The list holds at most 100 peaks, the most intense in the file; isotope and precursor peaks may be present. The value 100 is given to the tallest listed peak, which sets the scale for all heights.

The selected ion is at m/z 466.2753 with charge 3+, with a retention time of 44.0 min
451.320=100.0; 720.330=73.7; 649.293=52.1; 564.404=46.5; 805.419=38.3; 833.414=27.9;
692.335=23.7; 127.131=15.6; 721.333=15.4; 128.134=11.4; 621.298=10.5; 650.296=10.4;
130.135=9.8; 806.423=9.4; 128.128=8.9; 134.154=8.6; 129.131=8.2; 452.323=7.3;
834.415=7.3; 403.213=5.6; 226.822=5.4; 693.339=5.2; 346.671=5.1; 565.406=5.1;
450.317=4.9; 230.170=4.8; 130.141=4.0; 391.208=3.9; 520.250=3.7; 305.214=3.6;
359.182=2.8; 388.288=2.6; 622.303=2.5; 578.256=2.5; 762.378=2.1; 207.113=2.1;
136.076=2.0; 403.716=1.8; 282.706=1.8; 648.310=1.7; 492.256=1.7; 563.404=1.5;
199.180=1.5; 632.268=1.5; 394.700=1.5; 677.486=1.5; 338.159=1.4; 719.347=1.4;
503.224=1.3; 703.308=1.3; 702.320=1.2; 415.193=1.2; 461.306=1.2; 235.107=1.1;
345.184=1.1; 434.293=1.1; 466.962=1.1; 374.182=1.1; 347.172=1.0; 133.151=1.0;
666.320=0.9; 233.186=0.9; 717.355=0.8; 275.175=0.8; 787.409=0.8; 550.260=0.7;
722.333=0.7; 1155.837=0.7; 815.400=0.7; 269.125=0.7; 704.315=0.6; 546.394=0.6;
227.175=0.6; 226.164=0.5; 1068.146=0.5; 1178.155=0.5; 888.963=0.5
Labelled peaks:
y1	451.320
b6	720.330
b5	649.293
y2	564.404
a7	805.419
b7	833.414
a6	692.335
reporter	127.131
b6 isotope	721.333
reporter	128.134
a5	621.298
b5 isotope	650.296
reporter	130.135
a7 isotope	806.423
reporter	128.128
reporter	134.154
reporter	129.131
y1 isotope	452.323
b7 isotope	834.415
a6 isotope	693.339
y2 isotope	565.406
reporter	130.141
b3	391.208
b4	520.250
cleaved tag	305.214
a5 isotope	622.303
internal-YREE	578.256
a2	207.113
immonium Y	136.076
y2^2+	282.706
a4	492.256
internal-II-28	199.180
b5-17	632.268
y3	677.486
b4-17	503.224
b6-17	703.308
b6-18	702.320
internal-REE	415.193
b2	235.107
y1-17	434.293
b3-17	374.182
reporter	133.151
b6 2nd isotope	722.333
b7-18	815.400
b6-17 isotope	704.315
y2-18	546.394
internal-II	227.175
y1^2+	226.164
Proposed peptides:
1. AYREEAIIK[+304.2071] 0.99
Modified residues: a TMTpro tag on K9 | Chemical formula: C57[13C]7H106N14[15N]2O18 | Monoisotopic mass: 1395.8047 Da | Precursor mass error: -0.4 ppm | Share of listed intensity explained: 91% | Cleavages seen: 7 of 8 | Order taken from the database: A1-Y2

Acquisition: The proteins had been digested by trypsin. For these measurements the instrument was Orbitrap Fusion Lumos.